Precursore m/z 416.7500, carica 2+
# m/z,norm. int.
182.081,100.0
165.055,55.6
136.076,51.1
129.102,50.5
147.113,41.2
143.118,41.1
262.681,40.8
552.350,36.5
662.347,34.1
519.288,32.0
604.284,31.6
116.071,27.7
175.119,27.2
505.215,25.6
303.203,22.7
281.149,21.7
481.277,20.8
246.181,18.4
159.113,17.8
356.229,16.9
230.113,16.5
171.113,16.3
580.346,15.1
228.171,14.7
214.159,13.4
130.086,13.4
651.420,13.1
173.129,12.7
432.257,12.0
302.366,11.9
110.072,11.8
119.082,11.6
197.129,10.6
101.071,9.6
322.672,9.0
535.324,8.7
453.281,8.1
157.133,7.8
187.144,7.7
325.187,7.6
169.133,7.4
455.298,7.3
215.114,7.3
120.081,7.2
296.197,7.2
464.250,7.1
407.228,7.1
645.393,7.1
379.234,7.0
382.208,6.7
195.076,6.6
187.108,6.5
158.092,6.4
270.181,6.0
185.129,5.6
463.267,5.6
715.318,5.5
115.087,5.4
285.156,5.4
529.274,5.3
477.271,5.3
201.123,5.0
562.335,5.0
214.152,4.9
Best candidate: VKQPVVY (confidence 95%)
Modified residues: none
Share of listed intensity explained: 27%
Peptide ends: one end was not made by the enzyme
Ions assigned: y1 (182.081) | Y immonium (136.076) | b5 (552.350) | y2 (281.149) | b3 (356.229) | b2 (228.171) | b6 (651.420) | Q immonium (101.071) | b5-NH3 (535.324) | b4 (453.281) | internal QPV (325.187) | internal PVV (296.197) | y4 (477.271)

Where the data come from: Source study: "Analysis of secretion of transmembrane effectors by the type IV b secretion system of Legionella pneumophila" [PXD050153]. Organism(s): Legionella pneumophila. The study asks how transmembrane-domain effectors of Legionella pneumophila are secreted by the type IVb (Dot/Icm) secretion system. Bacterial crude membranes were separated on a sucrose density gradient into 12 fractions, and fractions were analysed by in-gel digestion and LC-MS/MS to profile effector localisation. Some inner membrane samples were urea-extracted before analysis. Proteins were proteolysed with trypsin. Instrument: Q Exactive (fragmentation by HCD).